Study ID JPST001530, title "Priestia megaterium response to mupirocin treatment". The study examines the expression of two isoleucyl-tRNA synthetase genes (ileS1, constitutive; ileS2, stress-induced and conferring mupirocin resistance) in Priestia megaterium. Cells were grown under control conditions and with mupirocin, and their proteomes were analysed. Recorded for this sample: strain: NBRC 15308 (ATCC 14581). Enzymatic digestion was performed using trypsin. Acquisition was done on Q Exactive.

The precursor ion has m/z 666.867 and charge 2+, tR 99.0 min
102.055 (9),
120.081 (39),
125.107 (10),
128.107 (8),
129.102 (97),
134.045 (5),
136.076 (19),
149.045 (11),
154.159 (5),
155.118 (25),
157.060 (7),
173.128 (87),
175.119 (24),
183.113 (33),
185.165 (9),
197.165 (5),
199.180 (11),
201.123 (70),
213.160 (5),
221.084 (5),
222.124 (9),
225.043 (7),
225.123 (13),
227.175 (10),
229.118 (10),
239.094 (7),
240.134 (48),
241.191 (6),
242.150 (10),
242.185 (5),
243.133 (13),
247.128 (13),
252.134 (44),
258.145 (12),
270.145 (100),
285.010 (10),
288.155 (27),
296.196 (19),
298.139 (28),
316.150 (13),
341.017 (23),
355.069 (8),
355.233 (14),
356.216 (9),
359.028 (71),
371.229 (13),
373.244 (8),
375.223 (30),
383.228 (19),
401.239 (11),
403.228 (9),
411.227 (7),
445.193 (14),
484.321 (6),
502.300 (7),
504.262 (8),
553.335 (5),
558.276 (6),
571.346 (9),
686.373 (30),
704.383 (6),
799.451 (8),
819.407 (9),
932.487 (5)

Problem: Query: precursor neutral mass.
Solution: Neutral mass: 1331.719 Da; formula: (m/z − 1.00728) × 2.

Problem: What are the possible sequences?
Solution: LSSLLDSLEKLD
Match confidence: confident
Runners-up: none in contention

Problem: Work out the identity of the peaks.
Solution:
102.055 → imm. E
134.045 → y1
173.128 → a2
183.113 → b2-18
201.123 → b2
229.118 → y2-18
247.128 → y2
270.145 → b3-18
288.155 → b3
298.139 → internal LDS-18
316.150 → internal LDS
371.229 → internal LEK
373.244 → a4
375.223 → y3
383.228 → b4-18
401.239 → b4
445.193 → internal DSLE
504.262 → y4
686.373 → y6-18
704.383 → y6
819.407 → y7
932.487 → y8

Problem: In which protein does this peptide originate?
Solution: UPF0122 protein BG04_1133 (BG04_1133, A0A0B6AMU6), residues 99 to 110.

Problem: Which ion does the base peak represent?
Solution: Ion b3-18 is the peak at m/z 270.145: the first 3 residues (LSS), charge 1+ after loss of water.

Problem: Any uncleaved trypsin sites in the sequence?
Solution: No cut occurred after K10, so the count is 1.